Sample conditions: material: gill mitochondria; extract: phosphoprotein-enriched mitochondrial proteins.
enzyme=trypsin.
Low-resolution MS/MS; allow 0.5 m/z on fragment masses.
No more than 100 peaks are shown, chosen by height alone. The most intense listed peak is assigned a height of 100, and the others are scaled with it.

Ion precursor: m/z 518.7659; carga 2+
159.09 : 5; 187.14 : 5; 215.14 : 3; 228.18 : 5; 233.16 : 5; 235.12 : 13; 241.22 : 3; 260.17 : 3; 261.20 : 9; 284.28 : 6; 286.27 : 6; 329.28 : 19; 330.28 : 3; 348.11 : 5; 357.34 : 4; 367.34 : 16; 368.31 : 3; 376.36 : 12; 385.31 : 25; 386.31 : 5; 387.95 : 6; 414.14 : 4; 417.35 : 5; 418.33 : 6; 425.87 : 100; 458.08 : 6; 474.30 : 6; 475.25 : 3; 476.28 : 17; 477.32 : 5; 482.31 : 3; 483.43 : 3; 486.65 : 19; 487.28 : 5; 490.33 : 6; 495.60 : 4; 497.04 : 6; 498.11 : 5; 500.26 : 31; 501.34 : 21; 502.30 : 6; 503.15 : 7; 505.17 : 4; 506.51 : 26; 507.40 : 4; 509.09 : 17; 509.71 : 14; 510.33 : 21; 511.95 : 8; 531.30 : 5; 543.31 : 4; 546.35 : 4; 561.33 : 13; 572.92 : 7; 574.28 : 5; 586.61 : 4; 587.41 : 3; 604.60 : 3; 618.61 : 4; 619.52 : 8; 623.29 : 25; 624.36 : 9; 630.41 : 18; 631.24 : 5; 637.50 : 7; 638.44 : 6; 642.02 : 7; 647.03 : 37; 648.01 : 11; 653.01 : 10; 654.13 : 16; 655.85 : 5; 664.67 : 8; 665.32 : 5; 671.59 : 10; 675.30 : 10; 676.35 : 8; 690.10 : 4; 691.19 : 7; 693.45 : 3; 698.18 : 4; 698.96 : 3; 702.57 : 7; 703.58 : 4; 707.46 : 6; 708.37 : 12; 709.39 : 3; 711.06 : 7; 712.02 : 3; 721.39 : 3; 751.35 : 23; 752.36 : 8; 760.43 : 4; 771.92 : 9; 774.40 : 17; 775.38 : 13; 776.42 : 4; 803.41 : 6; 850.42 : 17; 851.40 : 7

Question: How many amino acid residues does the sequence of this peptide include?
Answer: 9 residues.

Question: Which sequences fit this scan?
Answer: SVVQM[+15.9949]FPGR (firm)

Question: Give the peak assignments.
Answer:
a2: 159.09
b2: 187.14
y2-NH3: 215.14
b3: 286.27
y3: 329.28
y6²⁺: 376.36
y7²⁺: 425.87
y4: 476.28
y4 13C: 477.32
precursor-H2O²⁺: 509.71
b5-H2O: 543.31
b5: 561.33
y5: 623.29
y5 13C: 624.36
b6: 708.37
b6 13C: 709.39
y6: 751.35
y6 13C: 752.36
y7: 850.42
y7 13C: 851.40

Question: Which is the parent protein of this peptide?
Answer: Uncharacterized protein (CGI_10013854, K1QZ53), residues 330 to 338; it is shared, with other genes numbering 8.

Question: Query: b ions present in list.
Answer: b2, b3, b5 and b6.